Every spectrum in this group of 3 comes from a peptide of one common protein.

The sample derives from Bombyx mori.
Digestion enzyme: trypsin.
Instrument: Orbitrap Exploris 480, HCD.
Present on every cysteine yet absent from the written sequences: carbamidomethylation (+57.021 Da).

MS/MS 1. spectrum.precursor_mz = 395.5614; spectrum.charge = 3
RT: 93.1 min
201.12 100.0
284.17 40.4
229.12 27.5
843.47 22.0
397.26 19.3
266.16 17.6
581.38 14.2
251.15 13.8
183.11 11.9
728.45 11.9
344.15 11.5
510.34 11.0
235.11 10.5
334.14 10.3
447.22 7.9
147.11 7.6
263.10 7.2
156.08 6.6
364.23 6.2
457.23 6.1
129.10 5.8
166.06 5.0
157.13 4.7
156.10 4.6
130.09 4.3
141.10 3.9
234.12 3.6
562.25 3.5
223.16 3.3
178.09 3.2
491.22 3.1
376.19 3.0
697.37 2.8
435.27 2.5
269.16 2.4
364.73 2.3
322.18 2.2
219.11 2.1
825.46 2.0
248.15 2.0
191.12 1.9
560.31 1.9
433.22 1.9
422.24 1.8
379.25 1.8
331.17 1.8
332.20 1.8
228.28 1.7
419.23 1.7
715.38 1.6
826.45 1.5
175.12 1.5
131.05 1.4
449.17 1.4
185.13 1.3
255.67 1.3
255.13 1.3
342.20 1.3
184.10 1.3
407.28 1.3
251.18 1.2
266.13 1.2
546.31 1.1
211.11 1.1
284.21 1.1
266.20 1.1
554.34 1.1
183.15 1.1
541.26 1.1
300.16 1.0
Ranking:
1. LDIDFAIIHK (secure)
Interpreted peaks:
129.10	y1-H2O
130.09	y1-NH3
147.11	y1
157.13	AI-CO internal
185.13	AI internal
191.12	FA-CO internal
201.12	a2
211.11	b2-H2O
219.11	FA internal
223.16	IH-CO internal
229.12	b2
235.11	DF-CO internal
251.15	IH internal
255.67	y4(2+)
263.10	DF internal
266.16	y2-H2O
284.17	y2
332.20	FAI internal
334.14	DFA internal
342.20	b3
344.15	DID internal
364.23	IIH internal
364.73	y6(2+)
376.19	IDF internal
379.25	y3-H2O
397.26	y3
422.24	y7(2+)
435.27	AIIH internal
447.22	IDFA internal
457.23	b4
491.22	DIDF internal
510.34	y4
581.38	y5
728.45	y6
825.46	y7-H2O
826.45	y7-NH3
843.47	y7

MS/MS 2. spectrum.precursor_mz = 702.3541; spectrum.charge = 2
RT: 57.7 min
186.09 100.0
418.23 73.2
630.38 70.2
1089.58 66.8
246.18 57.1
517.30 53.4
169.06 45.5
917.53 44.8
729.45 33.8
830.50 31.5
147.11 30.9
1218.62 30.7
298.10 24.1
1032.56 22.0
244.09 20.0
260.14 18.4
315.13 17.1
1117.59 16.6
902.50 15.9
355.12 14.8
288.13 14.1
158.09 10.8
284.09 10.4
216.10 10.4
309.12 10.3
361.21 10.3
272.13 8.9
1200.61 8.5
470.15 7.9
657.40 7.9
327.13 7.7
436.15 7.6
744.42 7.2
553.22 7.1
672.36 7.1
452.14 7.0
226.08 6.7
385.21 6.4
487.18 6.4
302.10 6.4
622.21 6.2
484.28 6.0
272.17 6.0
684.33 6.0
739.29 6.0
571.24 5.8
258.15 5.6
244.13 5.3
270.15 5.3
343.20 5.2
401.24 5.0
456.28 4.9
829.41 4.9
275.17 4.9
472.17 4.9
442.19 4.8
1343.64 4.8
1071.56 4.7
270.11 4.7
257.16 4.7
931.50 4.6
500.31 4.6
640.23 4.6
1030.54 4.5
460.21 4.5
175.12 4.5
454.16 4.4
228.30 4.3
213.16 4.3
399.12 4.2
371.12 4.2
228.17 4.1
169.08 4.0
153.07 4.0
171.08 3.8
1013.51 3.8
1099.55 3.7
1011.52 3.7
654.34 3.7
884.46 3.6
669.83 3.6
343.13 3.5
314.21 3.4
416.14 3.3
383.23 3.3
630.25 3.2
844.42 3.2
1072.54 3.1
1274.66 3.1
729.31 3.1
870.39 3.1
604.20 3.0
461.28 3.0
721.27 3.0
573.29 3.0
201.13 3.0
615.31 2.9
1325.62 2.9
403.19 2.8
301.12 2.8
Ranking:
1. ANEGDSTVLVGDVK (secure)
Interpreted peaks:
147.11	y1
158.09	a2
169.06	b2-NH3
186.09	b2
201.13	TV internal
213.16	VL internal
216.10	NE-CO internal
226.08	NE-H2O internal
228.17	y2-H2O
244.09	NE internal
246.18	y2
272.13	VGD internal
284.09	EGD-H2O internal
298.10	b3-NH3
301.12	NEG internal
302.10	EGD internal
314.21	TVL internal
315.13	b3
343.20	y3-H2O
355.12	b4-NH3
361.21	y3
385.21	LVGD internal
401.24	STVL internal
403.19	DSTV internal
418.23	y4
470.15	b5-NH3
487.18	b5
517.30	y5
630.38	y6
729.45	y7
830.50	y8
870.39	b9-NH3
917.53	y9
1032.56	y10
1071.56	y11-H2O
1089.58	y11
1200.61	y12-H2O
1218.62	y12

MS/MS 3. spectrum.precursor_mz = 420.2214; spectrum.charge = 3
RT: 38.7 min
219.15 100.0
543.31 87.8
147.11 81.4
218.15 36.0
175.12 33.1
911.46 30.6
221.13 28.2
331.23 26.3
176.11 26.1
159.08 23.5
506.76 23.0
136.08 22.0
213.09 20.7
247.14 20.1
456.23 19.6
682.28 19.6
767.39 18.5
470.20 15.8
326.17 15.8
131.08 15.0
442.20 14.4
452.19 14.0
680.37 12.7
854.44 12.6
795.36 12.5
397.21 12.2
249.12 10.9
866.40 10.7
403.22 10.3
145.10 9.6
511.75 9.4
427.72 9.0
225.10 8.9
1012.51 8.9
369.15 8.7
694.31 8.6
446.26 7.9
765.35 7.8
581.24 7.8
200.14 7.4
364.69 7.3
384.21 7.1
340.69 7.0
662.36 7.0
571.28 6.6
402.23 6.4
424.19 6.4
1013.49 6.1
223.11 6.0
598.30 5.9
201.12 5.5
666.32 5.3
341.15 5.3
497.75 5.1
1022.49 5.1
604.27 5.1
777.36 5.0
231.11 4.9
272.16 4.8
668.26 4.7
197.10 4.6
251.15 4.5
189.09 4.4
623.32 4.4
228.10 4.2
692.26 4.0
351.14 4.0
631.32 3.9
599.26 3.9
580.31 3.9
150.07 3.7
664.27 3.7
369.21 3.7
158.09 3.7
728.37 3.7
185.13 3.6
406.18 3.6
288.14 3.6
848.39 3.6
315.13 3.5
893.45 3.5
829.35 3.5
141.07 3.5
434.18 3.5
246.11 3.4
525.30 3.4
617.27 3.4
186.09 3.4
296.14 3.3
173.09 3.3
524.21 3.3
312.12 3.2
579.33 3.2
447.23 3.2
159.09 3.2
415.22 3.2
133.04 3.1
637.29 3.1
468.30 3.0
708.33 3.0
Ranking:
1. VFTGSSHPDIAK (secure)
Interpreted peaks:
131.08	TG-CO internal
141.07	TG-H2O internal
147.11	y1
159.08	TG internal
185.13	IA internal
197.10	SH-CO internal
200.14	y2-H2O
201.12	y2-NH3
213.09	PD internal
218.15	y2
219.15	a2
221.13	FT-CO internal
225.10	SH internal
228.10	TGS-H2O internal
231.11	FT-H2O internal
246.11	TGS internal
247.14	b2
249.12	FT internal
272.16	y5(2+)
326.17	PDI internal
331.23	y3
369.15	GSSH internal
384.21	y7(2+)
397.21	PDIA internal
427.72	y8(2+)
446.26	y4
447.23	y9-H2O(2+)
456.23	y9(2+)
497.75	y10-H2O(2+)
506.76	y10(2+)
525.30	y5-H2O
543.31	y5
662.36	y6-H2O
680.37	y6
854.44	y8
893.45	y9-H2O
911.46	y9
1012.51	y10

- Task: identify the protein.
  ribose-phosphate diphosphokinase (733021, Q1HPL4).

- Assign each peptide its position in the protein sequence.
  VFTGSSHPDIAK (30-41), LDIDFAIIHK (209-218), ANEGDSTVLVGDVK (223-236).

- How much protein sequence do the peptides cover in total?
  The sequence coverage is 36 of 342 residues, equal to 11%.